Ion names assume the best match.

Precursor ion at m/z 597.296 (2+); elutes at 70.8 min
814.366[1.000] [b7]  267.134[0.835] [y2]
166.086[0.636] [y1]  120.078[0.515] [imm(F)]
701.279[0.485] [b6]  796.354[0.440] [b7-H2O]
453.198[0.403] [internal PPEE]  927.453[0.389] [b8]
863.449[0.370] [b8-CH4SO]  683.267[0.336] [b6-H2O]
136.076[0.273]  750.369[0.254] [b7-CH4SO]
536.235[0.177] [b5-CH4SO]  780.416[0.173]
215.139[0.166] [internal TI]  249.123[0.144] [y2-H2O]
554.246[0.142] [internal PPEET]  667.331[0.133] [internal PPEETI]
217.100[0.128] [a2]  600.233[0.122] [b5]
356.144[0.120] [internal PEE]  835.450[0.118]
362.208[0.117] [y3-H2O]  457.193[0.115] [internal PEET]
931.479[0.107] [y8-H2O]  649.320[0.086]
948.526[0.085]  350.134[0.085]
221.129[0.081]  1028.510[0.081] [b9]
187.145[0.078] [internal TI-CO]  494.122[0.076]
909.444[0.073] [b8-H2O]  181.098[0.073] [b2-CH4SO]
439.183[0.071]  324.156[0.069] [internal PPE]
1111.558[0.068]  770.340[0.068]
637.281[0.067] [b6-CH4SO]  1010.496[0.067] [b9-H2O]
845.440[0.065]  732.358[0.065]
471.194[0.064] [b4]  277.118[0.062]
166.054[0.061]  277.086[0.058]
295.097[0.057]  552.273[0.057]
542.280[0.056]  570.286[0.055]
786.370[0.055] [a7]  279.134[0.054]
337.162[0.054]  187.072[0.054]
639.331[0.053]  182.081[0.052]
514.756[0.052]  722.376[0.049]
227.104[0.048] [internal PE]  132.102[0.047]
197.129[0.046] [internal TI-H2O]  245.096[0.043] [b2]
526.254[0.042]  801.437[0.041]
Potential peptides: {"M(+15.99)PPEETILTF": "98%"}
Modified residues: oxidation on M1; Molecular formula: C54H84N10O18S; Monoisotopic mass: 1192.5686 Da; Intensity explained: 78%; Bonds covered: 7 of 9; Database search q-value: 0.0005; Source protein: Partner and localizer of BRCA2 (PALB2, Q86YC2); Position in protein: 1007-1016; Protein's organism: Homo sapiens; Precursor neutral mass: 1192.577 Da; Order not shown by the fragments: M1-P2, P3-E4

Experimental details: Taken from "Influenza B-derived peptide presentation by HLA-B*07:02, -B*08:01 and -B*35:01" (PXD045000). The sample originates from Homo sapiens. Sample conditions: strain: C1R.B*35:01; material: B-lymphoblastoid cells; genotype: transfected with HLA-B*35:01; treatment: uninfected; extract: HLA class I peptides immunopurified with W6/32 antibody; fraction: pool 4. Digestion: none; peptides measured without protease treatment. Analysis was carried out on Q Exactive.